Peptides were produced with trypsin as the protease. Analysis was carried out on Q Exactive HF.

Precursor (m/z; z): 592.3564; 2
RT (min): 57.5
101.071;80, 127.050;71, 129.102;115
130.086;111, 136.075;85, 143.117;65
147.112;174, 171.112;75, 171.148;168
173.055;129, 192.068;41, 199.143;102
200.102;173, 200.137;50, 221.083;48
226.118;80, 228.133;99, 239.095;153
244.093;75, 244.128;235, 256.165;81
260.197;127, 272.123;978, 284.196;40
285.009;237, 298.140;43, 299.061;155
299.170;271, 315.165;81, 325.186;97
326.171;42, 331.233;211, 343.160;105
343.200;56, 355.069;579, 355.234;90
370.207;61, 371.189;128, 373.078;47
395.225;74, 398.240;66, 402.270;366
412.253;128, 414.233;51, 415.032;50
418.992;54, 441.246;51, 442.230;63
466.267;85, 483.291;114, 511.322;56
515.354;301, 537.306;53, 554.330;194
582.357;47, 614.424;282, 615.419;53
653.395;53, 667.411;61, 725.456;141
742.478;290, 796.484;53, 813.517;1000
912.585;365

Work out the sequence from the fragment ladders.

A neutral mass of 1182.698 Da follows from the precursor at m/z 592.3564 with charge 2+.

y series, read from the C-terminus, starting from water plus a proton (19.018):
y1 147.112: +128.094 = K
y2 260.197: +113.085 = L/I
y3 331.233: +71.036 = A
y4 402.270: +71.037 = A
y5 515.354: +113.084 = L/I
y6 614.424: +99.070 = V
y7 742.478: +128.054 = Q
y8 813.517: +71.039 = A
y9 912.585: +99.068 = V
The last y ion falls 271.12 short of MH+, which corresponds to a gap consistent with D + R

The b ions, taken from the N-terminus, build up from a proton (1.007):
b2 173.055: +172.048 = a gap consistent with D + G
b3 272.123: +99.068 = V
b4 371.189: +99.066 = V
b5 442.230: +71.041 = A

So far the sequence reads [172.048 Da]VVAQVLAALK, with masses in place of the unread parts. I and L are not distinguished.

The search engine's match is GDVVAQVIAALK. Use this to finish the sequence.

GD weighs 172.048, for the gap of 172.048.
The peptide's calculated mass is 1182.697 Da.

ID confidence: almost certain, 99%
Fragment matches: 101.07: immonium Q; 129.10: y_1-H2O+; 130.09: y_1-NH3+; 143.12: int. VA-CO; 147.11: y_1+; 171.11: int. VA; 171.15: int. VV-CO; 173.06: b_2+; 199.14: int. VV; 200.10: int. AQ; 200.14: int. QV-CO; 228.13: int. QV; 244.13: a_3+; 256.17: int. IAA; 260.20: y_2+; 272.12: b_3+; 284.20: int. VIA; 299.17: int. VAQ; 331.23: y_3+; 355.23: int. VIAA; 371.19: b_4+; 398.24: int. VVAQ; 402.27: y_4+; 412.25: int. AQVI; 414.23: a_5+; 442.23: b_5+; 515.35: y_5+; 614.42: y_6+; 725.46: y_7-NH3+; 742.48: y_7+; 796.48: y_8-NH3+; 813.52: y_8+; 912.59: y_9+